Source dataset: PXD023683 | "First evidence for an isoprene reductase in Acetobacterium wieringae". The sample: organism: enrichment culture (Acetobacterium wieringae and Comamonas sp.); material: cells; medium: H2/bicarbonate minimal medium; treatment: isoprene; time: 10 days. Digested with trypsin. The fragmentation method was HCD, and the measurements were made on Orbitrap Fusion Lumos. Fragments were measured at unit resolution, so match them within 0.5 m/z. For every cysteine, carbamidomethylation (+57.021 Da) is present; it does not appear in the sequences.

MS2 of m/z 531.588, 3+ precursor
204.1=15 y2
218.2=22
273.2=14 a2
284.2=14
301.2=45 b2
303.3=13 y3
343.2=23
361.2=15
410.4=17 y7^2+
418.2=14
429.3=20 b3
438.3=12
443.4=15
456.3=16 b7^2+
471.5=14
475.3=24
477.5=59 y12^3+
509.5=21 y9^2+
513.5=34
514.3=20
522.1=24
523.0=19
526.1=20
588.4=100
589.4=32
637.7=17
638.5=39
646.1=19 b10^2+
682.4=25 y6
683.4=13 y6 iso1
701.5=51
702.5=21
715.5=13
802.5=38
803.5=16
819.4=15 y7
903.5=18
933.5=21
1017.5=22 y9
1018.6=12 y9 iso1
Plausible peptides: {"YHQFPTHSYEVGK": "99%"}
Modified residues: none; Calculated monoisotopic mass: 1591.7419 Da; Matched intensity: 34%; Cleavages seen: 8 of 12; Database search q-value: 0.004; Measured neutral mass: 1591.742 Da; Order taken from the database: P5-T6, S8-E10, G12-K13